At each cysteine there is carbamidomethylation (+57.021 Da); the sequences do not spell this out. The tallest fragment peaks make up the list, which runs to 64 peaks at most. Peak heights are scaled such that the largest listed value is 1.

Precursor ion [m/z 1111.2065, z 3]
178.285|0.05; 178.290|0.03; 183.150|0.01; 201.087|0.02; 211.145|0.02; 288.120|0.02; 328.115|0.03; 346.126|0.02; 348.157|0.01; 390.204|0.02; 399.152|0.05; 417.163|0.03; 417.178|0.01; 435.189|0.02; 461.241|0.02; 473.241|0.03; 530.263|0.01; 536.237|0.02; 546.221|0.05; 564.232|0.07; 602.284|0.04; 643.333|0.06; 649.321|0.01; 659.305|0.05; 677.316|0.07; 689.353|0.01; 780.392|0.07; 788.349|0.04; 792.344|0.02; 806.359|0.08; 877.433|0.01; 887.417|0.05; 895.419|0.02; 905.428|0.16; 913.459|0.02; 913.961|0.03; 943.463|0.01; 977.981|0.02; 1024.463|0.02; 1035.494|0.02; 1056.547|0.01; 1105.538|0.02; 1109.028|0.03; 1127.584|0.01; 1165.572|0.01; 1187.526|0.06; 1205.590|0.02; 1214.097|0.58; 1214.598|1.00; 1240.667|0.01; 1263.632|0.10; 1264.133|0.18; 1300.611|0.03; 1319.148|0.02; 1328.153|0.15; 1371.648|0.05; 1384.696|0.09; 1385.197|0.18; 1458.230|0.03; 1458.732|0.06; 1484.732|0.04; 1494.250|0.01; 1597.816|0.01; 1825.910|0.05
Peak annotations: y5 = 643.333; y6 = 780.392; y7 = 895.419; y8 = 1024.463; y9 = 1187.526; y10 = 1300.611; y11 = 1371.648; y12 = 1484.732; y13 = 1597.816; y15 = 1825.910; y15^2 = 913.459; y16^2 = 977.981; y17^2 = 1035.494; y18^2 = 1109.028; y19^2 = 1165.572; y20^2 = 1214.097; y21^2 = 1263.632; y22^2 = 1328.153; y23^2 = 1384.696; y24^2 = 1458.230; b3 = 346.126; b4 = 417.163; b5 = 564.232; b6 = 677.316; b7 = 806.359; b8 = 905.428; y20-NH3^2 = 1205.590; y22-H2O^2 = 1319.148; b3-H2O = 328.115; b4-H2O = 399.152; b5-H2O = 546.221; b6-H2O = 659.305; b7-H2O = 788.349; b8-H2O = 887.417; a5 = 536.237; a6 = 649.321; a8 = 877.433; precursor-NH3^3 = 1105.538; PL-CO internal = 183.150; EA internal = 201.087; PL internal = 211.145; SEA internal = 288.120; EAF internal = 348.157; FIE internal = 390.204; SEAF internal = 435.189; EAFI internal = 461.241; PLFD internal = 473.241; PLFDE internal = 602.284; y15^2+i = 913.961; y20^2+i = 1214.598; y21^2+i = 1264.133; y23^2+i = 1385.197; y24^2+i = 1458.732
Call: ESEAFIEVPLFDEPMLLAIYEDHPWANR
Match probability: 99%
Next best: -
Modified residues: none | Theoretical neutral mass: 3330.5907 Da | Matched intensity: 95% | Residues the ladder does not order: E1-E3, P14-M15, P24-R28

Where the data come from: Sample origin: Escherichia coli. Recorded for this sample: fraction: peptide SEC fraction 6. Proteolytic enzyme: trypsin. MS instrument: Orbitrap Fusion Lumos | fragmentation: HCD.